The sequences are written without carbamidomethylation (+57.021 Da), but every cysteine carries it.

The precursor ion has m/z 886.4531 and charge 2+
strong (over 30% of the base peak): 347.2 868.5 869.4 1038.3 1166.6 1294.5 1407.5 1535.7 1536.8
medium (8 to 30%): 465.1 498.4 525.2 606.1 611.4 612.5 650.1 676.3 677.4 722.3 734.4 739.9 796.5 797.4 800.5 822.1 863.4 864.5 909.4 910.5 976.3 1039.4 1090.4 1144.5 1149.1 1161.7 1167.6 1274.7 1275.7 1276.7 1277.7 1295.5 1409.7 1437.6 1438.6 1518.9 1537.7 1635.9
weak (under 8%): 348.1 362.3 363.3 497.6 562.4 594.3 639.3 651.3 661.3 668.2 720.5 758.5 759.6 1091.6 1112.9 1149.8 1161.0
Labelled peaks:
y3 +YCR 498.4
y4 +L 611.4
y6 +NA 796.5
y7 +L 909.4
y8 +E 1038.3
y9 +Q 1166.6
y10 +Q 1294.5
y11 +L 1407.5
y12 +Q 1535.7
b5 606.1
b6 +Q 734.4
b7 +E 863.4
b8 +L 976.3
b9 +N 1090.4
b10 +A 1161.7
b11 +L 1274.7
b12 +Y 1437.6
y4-NH3 594.3
y12-H2O++ 759.6
b3-H2O 347.2
b10-NH3 1144.5
y7 isotope 910.5
y8 isotope 1039.4
b9 isotope 1091.6
y9 isotope 1167.6
b11 isotope 1275.7
y10 isotope 1295.5
y12 isotope 1536.8
Leading candidate: HVQLQQELNALYCR 99%
Modifications: only the fixed ones
Theoretical neutral mass: 1770.8835 Da
Error: +4.6 ppm
Cleavages seen: 11 of 13
Neutral mass: 1770.892 Da

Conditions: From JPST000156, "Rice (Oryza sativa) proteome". The material is from Oryza sativa. Shotgun proteogenomics of undifferentiated cultured rice cells to build a proteome database that maps peptides to the rice genome and finds novel gene features. Tryptic digests were analysed unfractionated or after strong cation exchange or isoelectric focusing fractionation. Conditions of this sample: material: undifferentiated cultured cells; extract: tryptic digest; fraction: IEF fraction 4. For digestion, trypsin was used. Spectra from LTQ Orbitrap. MS2 resolution: low (0.5 m/z tolerance).